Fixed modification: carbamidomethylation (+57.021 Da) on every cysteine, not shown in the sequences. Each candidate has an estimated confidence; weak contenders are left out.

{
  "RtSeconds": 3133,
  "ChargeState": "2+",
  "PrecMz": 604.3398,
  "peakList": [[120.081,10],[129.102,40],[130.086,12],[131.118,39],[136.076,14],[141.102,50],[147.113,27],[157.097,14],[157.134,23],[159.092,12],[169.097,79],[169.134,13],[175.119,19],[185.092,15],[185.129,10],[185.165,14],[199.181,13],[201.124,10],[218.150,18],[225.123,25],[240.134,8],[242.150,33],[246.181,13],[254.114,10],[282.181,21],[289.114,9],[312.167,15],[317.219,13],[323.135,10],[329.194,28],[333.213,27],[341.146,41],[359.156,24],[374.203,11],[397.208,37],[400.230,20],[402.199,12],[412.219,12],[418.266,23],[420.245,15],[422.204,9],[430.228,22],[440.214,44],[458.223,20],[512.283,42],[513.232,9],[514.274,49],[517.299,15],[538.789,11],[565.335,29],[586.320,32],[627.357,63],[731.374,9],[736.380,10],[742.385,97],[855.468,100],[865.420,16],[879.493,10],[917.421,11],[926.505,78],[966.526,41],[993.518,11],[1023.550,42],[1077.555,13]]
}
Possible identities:
#1 LAPALDLNAPGR (confidence 90%)
Molecular formula: C53H90N16O16
Calculated monoisotopic mass: 1206.6721 Da
Precursor error: -5.8 ppm
Cleavages seen: 9 of 11
Assignments: a2 157.134, y1 175.119, b2 185.129, int. APA 240.134, b3 282.181, y3-17 312.167, y3 329.194, int. PALD 397.208, y4 400.230, y10^2 512.283, y5 514.274, y6 627.357, y7 742.385, y8 855.468, b9 879.493, y9 926.505, y10 1023.550

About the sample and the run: Taxonomy: Homo sapiens. The sample: clinical group: histologically normal; time: adult; material: testis; extract: basic reversed-phase peptide fractionation; method: basic reversed-phase fractionation, LTQ Orbitrap Elite; fraction: 16. Fragmentation used: HCD.